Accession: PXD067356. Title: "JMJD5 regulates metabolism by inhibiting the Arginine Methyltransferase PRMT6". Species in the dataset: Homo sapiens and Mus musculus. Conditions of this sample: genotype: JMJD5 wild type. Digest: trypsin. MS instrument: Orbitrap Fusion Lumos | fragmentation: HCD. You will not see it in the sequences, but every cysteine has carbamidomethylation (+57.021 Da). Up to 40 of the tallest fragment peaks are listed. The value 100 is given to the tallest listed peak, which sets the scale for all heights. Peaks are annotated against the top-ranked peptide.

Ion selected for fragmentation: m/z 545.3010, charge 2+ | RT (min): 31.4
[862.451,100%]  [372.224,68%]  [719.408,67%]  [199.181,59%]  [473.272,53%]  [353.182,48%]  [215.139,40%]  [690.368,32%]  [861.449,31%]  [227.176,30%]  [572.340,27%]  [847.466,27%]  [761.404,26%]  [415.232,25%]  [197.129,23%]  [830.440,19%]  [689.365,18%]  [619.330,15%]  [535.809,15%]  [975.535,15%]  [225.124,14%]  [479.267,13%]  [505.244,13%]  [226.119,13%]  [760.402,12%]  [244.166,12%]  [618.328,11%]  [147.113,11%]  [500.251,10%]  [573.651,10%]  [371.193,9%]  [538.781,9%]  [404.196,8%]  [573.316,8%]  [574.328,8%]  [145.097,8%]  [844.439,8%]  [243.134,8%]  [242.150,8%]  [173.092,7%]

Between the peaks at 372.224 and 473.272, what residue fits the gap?
Gap 101.048: threonine (T), residue mass 101.048.

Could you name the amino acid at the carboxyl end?
Lysine, K.

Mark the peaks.
147.113 [y1]; 372.224 [y3]; 473.272 [y4]; 572.340 [y5]; 719.408 [y6]; 847.466 [y7]; 243.134 [b2]; 371.193 [b3]; 830.440 [y7-17]; 415.232 [y7-18^2+]; 225.124 [b2-18]; 353.182 [b3-18]; 500.251 [b4-18]; 215.139 [a2]; 226.119 [int(PQ)]; 242.150 [int(LQ)]

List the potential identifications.
ELQFVTPQK
Chance of being right: 0.99
Another precursor seems to contribute: ILTAALTCPK [z=2] - 227.176 [b2]; 244.166 [y2]; 404.196 [y3]; 505.244 [y4]; 618.328 [y5]; 689.365 [y6]; 760.402 [y7]; 861.449 [y8]